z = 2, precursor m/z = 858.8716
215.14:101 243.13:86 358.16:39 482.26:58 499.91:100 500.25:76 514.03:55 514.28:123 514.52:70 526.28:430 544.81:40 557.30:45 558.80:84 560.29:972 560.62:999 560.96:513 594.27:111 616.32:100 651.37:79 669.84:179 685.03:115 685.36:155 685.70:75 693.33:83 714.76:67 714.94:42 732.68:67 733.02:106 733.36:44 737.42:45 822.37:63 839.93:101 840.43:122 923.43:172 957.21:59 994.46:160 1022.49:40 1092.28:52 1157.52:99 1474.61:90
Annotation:
  594.27 y5
  693.33 y6
  822.37 y7
  923.43 y8
  994.46 y9
  1157.52 y10
  1474.61 y13
  243.13 b2
  358.16 b3
  215.14 a2
Suggested sequence: IEDSDYATEVSNMSR [very strong]
Mods: none
Elemental formula: C69H109N19O30S
Intensity explained: 17%
Bond coverage: 8 of 14
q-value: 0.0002
Order not shown by the fragments: I1-E2, S4-D5, S11-R15

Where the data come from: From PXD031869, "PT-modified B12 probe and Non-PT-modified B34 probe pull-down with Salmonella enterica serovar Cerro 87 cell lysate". organism=Salmonella enterica subsp. enterica serovar Cerro. For digestion, trypsin was used. Measured on Q Exactive.